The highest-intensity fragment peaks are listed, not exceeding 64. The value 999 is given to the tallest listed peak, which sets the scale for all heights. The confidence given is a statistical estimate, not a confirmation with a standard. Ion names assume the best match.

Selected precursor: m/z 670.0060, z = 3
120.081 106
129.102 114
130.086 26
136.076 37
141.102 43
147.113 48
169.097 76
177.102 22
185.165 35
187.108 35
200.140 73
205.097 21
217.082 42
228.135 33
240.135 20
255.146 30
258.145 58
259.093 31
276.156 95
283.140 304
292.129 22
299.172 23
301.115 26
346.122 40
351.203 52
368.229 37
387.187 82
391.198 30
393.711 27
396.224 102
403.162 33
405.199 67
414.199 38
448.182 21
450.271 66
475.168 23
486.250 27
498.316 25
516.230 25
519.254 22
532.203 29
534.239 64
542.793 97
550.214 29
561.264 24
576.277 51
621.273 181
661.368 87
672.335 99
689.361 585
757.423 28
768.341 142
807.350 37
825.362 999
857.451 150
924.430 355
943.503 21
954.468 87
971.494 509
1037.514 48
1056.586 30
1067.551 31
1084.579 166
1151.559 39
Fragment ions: imm. F at 120.081, y1-H2O at 129.102, y1-NH3 at 130.086, int. PA-CO at 141.102, y1 at 147.113, int. PA at 169.097, int. GF-CO at 177.102, int. NL-CO at 200.140, int. GF at 205.097, int. SE at 217.082, int. NL at 228.135, y2-H2O at 258.145, int. EE at 259.093, y2 at 276.156, int. PAN at 283.140, int. GFS at 292.129, int. QGI at 299.172, int. DQG at 301.115, int. SEE at 346.122, y3-H2O at 387.187, b3 at 391.198, b7++ at 393.711, int. QGIP at 396.224, y3 at 405.199, int. DQGI at 414.199, int. FDQG at 448.182, int. SEEE at 475.168, b9++ at 486.250, y4-H2O at 516.230, b4 at 519.254, y4 at 534.239, b10++ at 542.793, b5 at 576.277, y5 at 621.273, a6 at 661.368, b6-NH3 at 672.335, b6 at 689.361, y6 at 768.341, y7-H2O at 807.350, y7 at 825.362, b8 at 857.451, y8 at 924.430, a9 at 943.503, b9-NH3 at 954.468, b9 at 971.494, y9 at 1037.514, a10 at 1056.586, b10-NH3 at 1067.551, b10 at 1084.579, y10 at 1151.559
Likeliest peptide: KFDQGIPANLVGFSEEEK (0.99)
Modifications: none; Elemental formula: C90H138N22O30; Precursor error: +0.6 ppm; Intensity explained: 92%; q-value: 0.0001; Source protein: Ribosome-binding ATPase YchF (ychF, A0A857DLG0); Position in protein: 171-188; Species: Dehalobacter restrictus; Precursor neutral mass: 2006.996 Da

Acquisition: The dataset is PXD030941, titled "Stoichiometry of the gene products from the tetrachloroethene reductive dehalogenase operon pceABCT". Organism of origin: Dehalobacter restrictus. Proteolysis was carried out with trypsin. Spectra were recorded on Orbitrap Exploris 480 using HCD fragmentation.